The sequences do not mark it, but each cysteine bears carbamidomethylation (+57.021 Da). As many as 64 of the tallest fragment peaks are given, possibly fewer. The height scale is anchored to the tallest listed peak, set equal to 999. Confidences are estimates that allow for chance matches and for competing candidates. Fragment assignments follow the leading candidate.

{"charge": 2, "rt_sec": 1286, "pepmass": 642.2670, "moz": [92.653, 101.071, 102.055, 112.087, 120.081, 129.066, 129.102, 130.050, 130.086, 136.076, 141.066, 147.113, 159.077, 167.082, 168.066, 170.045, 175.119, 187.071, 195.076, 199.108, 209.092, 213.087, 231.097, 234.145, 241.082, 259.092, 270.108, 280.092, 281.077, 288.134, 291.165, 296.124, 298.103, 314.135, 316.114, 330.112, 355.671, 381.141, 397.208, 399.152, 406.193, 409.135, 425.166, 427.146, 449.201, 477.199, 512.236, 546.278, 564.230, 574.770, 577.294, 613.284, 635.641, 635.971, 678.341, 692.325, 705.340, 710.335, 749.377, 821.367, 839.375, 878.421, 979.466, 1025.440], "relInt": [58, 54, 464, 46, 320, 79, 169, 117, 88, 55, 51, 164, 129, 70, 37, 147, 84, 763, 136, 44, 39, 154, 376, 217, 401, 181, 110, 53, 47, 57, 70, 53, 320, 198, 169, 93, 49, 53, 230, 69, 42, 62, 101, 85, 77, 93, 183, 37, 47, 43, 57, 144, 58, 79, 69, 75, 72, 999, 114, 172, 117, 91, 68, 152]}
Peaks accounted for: y1 at 147.113, y2 at 234.145, y3 at 397.208, y4 at 512.236, y5 at 613.284, y6 at 710.335, y6²⁺ at 355.671, y7 at 839.375, y9 at 1025.440, b2 at 259.092, b3 at 316.114, y1-H2O at 129.102, y1-NH3 at 130.086, y6-H2O at 692.325, y7-H2O at 821.367, b2-H2O at 241.082, b3-H2O at 298.103, b4-H2O at 427.146, a1 at 102.055, a2 at 231.097, EG-CO internal at 159.077, EG internal at 187.071, PT internal at 199.108, PTD-H2O internal at 296.124, PTD internal at 314.135, PTDY internal at 477.199, PTDYS internal at 564.230, imm Y at 136.076
Rank 1: EEGEEPTDYSK
Confidence in the match: 99%
Chemical formula: C53H78N12O25
Calculated mass: 1282.5201 Da
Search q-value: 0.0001
Protein: Glutamine synthetase (GLUL, A0A671V013)
Species: Sparus aurata
Measured neutral mass: 1282.519 Da

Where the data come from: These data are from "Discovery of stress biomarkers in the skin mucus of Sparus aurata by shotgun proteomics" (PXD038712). The sample was prepared from Sparus aurata. Experimental condition: material: skin mucus; treatment: hypoxia. Protein cleavage by trypsin. Mass spectrometer: Q Exactive.